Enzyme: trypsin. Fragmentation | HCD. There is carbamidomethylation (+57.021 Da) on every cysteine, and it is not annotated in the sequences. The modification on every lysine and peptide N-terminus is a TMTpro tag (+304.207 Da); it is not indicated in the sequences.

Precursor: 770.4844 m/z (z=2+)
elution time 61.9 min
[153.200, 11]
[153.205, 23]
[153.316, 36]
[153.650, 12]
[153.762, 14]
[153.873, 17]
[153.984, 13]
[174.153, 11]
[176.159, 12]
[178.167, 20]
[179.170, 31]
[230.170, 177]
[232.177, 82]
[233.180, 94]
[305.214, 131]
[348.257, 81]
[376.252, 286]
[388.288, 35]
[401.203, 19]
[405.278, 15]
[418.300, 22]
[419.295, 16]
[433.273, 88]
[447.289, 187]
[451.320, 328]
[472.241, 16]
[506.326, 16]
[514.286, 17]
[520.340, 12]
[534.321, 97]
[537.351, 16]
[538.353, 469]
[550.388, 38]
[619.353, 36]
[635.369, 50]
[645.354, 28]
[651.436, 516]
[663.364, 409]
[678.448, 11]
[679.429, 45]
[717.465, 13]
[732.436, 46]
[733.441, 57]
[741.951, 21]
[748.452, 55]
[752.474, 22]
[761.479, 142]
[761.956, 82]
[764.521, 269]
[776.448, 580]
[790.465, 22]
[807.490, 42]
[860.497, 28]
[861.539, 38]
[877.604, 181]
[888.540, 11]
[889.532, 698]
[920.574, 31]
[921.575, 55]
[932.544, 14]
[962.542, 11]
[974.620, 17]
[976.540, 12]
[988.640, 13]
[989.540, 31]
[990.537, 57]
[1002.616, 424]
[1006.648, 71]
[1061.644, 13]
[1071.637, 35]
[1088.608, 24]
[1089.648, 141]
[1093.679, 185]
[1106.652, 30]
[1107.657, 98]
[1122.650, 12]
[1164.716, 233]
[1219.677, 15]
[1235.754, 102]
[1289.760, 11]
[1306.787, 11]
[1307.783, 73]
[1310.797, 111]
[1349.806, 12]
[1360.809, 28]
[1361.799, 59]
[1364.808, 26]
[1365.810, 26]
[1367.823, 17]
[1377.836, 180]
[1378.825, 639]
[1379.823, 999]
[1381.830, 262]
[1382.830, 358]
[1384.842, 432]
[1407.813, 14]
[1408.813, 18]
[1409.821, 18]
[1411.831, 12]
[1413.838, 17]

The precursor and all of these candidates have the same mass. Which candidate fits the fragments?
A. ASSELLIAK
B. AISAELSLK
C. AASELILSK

C. Per candidate, the matched b and y ions number 4 for A, 9 for B and 16 for C.

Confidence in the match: almost certain
Labelled peaks:
b6 889.532
b5 776.448
y3 651.436
y2 538.353
b7 1002.616
b4 663.364
y1 451.320
b1 376.252
y4 764.521
y8 1164.716
b2 447.289
y7 1093.679
y5 877.604
precursor-H2O²⁺ 761.479
b8 1089.648
tag ion 305.214
b3 534.321
a1 348.257
y6 1006.648
a5 748.452
a4 635.369
a6 861.539
b8-H2O 1071.637
b4-H2O 645.354
ASEL internal 401.203
a7 974.620
a3 506.326
a2 419.295
y6-H2O 988.640
y2-H2O 520.340